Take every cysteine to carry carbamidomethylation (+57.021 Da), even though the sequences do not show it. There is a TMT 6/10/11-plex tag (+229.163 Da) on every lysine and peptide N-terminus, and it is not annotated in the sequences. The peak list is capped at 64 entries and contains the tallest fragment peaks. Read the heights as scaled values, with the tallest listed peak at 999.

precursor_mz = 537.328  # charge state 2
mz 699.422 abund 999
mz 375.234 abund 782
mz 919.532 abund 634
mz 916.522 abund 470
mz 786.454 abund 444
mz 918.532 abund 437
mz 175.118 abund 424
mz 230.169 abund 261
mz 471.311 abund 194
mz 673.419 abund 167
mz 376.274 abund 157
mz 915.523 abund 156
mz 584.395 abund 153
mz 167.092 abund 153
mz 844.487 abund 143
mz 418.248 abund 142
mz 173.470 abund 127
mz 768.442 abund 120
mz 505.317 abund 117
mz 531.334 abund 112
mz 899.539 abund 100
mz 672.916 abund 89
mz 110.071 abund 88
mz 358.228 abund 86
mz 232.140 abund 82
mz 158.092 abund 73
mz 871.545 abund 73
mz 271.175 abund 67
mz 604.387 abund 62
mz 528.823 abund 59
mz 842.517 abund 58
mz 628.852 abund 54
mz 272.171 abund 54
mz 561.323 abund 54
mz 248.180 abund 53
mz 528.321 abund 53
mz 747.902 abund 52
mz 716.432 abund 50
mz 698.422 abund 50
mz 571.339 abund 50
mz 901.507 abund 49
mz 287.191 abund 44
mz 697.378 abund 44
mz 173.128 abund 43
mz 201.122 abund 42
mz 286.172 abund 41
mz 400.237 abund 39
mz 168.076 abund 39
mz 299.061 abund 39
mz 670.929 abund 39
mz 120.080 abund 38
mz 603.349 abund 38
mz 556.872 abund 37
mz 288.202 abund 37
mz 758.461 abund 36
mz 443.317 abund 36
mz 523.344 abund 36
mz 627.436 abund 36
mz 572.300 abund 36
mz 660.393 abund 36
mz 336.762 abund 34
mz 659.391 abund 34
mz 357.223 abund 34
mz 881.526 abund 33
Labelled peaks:
175.118  y1
288.202  y2
375.234  y3
603.349  y5
716.432  y6
287.191  b1
358.228  b2
471.311  b3
584.395  b4
699.422  b5
786.454  b6
899.539  b7
158.092  y1-NH3
271.175  y2-NH3
357.223  y3-H2O
698.422  y6-H2O
768.442  b6-H2O
881.526  b7-H2O
443.317  a3
758.461  a6
871.545  a7
528.321  p-H2O^2+
173.128  internal-SI-CO
201.122  internal-SI
230.169  cleaved tag
528.823  p-H2O^2+ M+1
Rank 1: GALLDSIR
Certainty: 0.99
Formula: C44[13C]4H85N12[15N]O14
Calculated mass: 1072.6443 Da
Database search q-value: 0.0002
Taxon: Chaetomium thermophilum
Stretches of unproven order: none

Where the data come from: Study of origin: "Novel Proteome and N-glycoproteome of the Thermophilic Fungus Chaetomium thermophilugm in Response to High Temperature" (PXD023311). Species of origin: Thermochaetoides thermophila. Proteins were subjected to digestion with trypsin. The measurements used Q Exactive Plus as the mass spectrometer and HCD for fragmentation.